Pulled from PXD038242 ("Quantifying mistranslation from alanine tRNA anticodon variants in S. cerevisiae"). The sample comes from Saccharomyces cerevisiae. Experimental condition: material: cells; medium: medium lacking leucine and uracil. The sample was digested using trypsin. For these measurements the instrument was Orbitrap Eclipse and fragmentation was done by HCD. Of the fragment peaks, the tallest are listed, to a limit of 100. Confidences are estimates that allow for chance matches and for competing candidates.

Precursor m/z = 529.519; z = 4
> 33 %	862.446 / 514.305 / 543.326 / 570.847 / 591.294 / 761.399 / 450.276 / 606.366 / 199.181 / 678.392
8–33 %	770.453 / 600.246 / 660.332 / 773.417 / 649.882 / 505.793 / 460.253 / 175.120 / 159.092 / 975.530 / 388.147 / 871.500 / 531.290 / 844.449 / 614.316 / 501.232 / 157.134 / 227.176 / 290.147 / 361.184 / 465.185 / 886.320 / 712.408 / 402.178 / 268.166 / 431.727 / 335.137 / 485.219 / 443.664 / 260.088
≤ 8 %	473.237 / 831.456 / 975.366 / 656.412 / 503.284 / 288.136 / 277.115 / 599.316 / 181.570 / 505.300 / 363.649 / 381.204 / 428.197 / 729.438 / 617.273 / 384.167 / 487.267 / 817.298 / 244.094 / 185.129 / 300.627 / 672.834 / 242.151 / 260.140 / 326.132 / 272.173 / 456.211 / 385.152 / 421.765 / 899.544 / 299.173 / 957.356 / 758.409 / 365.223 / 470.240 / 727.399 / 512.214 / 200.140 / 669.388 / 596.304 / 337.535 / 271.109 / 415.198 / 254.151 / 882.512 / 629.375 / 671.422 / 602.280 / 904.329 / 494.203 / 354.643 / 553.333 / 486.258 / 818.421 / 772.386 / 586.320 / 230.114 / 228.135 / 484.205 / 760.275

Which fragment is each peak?
175.120 → y1
272.173 → y2
729.438 → y6
365.223 → y6^2
421.765 → y7^2
899.544 → y8
450.276 → y8^2
514.305 → y9^2
570.847 → y10^2
606.366 → y11^2
649.882 → y12^2
678.392 → y13^2
758.409 → y14^2
268.166 → b2
428.197 → b3
485.219 → b4
600.246 → b5
300.627 → b5^2
760.275 → b6
817.298 → b7
904.329 → b8
975.366 → b9
712.408 → y6-17
882.512 → y8-17
505.300 → y9-18^2
505.793 → y9-17^2
669.388 → y13-18^2
886.320 → b8-18
443.664 → b8-18^2
957.356 → b9-18
299.173 → int. LQG

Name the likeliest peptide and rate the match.
1) PK(+42.01)C(+57.02)GDC(+57.02)GSALQGISTLRPR - 99%